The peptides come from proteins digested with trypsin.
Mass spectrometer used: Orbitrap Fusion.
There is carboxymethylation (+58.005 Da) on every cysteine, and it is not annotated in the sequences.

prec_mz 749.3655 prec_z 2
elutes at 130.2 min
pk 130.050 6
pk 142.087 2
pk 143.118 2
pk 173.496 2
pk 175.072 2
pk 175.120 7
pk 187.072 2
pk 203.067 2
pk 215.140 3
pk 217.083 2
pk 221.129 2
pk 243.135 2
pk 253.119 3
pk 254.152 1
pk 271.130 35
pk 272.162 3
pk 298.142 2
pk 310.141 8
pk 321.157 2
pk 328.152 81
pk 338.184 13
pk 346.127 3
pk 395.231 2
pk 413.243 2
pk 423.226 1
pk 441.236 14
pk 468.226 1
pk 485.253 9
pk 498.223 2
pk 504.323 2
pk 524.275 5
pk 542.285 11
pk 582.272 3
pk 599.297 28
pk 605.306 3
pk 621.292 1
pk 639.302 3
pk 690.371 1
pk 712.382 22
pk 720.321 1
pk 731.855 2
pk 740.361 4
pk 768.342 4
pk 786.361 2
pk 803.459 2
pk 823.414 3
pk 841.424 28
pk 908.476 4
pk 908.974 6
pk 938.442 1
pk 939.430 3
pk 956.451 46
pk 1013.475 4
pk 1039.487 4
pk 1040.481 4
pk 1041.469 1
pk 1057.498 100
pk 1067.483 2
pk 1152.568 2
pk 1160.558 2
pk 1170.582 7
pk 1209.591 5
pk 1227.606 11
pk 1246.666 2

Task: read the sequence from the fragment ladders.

The precursor appears at m/z 749.3655 with charge 2+; its neutral mass is 1496.716 Da.

The y ions, taken from the C-terminus, build up from water plus a proton (19.018):
y1 175.120: +156.102 = R
y2 338.184: +163.064 = Y
y3 485.253: +147.069 = F
y4 599.297: +114.044 = N
y5 712.382: +113.085 = L/I
y6 841.424: +129.042 = E
y7 956.451: +115.027 = D
y8 1057.498: +101.047 = T
y9 1170.582: +113.084 = L/I
y10 1227.606: +57.024 = G
MH+ minus the last y ion: 270.12 = residues not identified by this step

b ladder, starting at 1.007 for a proton, read from the N-terminus:
b1 142.087: +141.080 = L/I with the terminal +27.99
b2 271.130: +129.043 = E
b3 328.152: +57.022 = G
b4 441.236: +113.084 = L/I
b5 542.285: +101.049 = T
b7 786.361: +244.076 = a gap that fits D + E, or M(+15.99) + P (order open)
b9 1013.475: +227.114 = a gap that fits L/I + N, or Q + V (order open)
b10 1160.558: +147.083 = F
Delta mass, final b ion to full peptide (MH+ minus water): 319.16 = a gap that fits R + Y (order open)

For the matched peptide, [+27.9949]-LEGLTDEINFYR, the calculated mass is 1496.715 Da. Note that the steps do not separate L from I.

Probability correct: 0.85
Explained peaks: 142.087 b1, 175.120 y1, 187.072 internal-EG, 215.140 internal-LT, 217.083 internal-TD, 243.135 a2, 253.119 b2-H2O, 254.152 internal-GLT-H2O, 271.130 b2, 272.162 internal-GLT, 310.141 b3-H2O, 321.157 y2-NH3, 328.152 b3, 338.184 y2, 346.127 internal-TDE, 413.243 a4, 423.226 b4-H2O, 441.236 b4, 468.226 y3-NH3, 485.253 y3, 524.275 b5-H2O, 542.285 b5, 582.272 y4-NH3, 599.297 y4, 605.306 y10-H2O^2, 639.302 b6-H2O, 712.382 y5, 740.361 p-H2O^2, 768.342 b7-H2O, 786.361 b7, 823.414 y6-H2O, 841.424 y6, 938.442 y7-H2O, 939.430 y7-NH3, 956.451 y7, 1013.475 b9, 1039.487 y8-H2O, 1040.481 y8-NH3, 1057.498 y8, 1152.568 y9-H2O, 1160.558 b10, 1170.582 y9, 1209.591 y10-H2O, 1227.606 y10